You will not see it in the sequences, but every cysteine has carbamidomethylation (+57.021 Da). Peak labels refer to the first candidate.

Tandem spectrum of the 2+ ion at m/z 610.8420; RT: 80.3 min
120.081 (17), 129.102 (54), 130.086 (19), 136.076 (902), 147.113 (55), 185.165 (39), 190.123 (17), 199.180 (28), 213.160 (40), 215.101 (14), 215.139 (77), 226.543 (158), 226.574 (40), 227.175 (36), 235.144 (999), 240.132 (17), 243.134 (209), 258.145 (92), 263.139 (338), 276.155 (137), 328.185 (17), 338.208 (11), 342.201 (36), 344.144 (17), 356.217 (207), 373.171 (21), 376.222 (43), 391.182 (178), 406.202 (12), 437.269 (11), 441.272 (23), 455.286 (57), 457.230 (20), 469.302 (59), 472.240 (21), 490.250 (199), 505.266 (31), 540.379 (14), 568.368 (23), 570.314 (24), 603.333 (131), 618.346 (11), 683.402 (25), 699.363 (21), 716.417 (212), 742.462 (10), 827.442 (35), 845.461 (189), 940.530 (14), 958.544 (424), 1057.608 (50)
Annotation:
147.113,y1+ +K
276.155,y2+ +E
391.182,y3+ +D
490.250,y4+ +V
603.333,y5+ +I
716.417,y6+ +L
845.461,y7+ +E
958.544,y8+ +L
1057.608,y9+ +V
263.139,b2+ +YV
376.222,b3+ +L
505.266,b4+ +E
618.346,b5+ +L
129.102,y1-H2O+
130.086,y1-NH3+
258.145,y2-H2O+
373.171,y3-H2O+
472.240,y4-H2O+
827.442,y7-H2O+
940.530,y8-H2O+
235.144,a2+
185.165,int(VL-CO)
199.180,int(LI-CO)
213.160,int(VL)
215.101,int(VD)
215.139,int(LE-CO)
227.175,int(LI)
243.134,int(LE)
328.185,int(IVD)
338.208,int(LEL-H2O)
342.201,int(VLE)
344.144,int(VDE)
356.217,int(LEL)
441.272,int(LIVD)
455.286,int(VLEL)
457.230,int(IVDE)
469.302,int(LELI)
136.076,imm. Y
Candidate sequences:
1) YVLELIVDEK (99%)
Modifications: none; Molecular formula: C57H93N11O18; Calculated monoisotopic mass: 1219.6700 Da; Error: -0.5 ppm; Bonds covered: 9 of 9; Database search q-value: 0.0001; From protein: Acetate kinase (ackA, H9UAT5); Protein positions: 65-74; Measured neutral mass: 1219.669 Da

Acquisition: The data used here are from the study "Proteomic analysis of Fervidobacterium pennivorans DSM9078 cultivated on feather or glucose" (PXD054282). The sample originates from Fervidobacterium pennivorans DSM 9078. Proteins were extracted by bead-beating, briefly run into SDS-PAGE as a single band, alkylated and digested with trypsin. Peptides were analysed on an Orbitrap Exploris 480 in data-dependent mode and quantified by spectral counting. The protein sample was treated with trypsin for digestion. Tandem mass spectra were obtained on Orbitrap Exploris 480.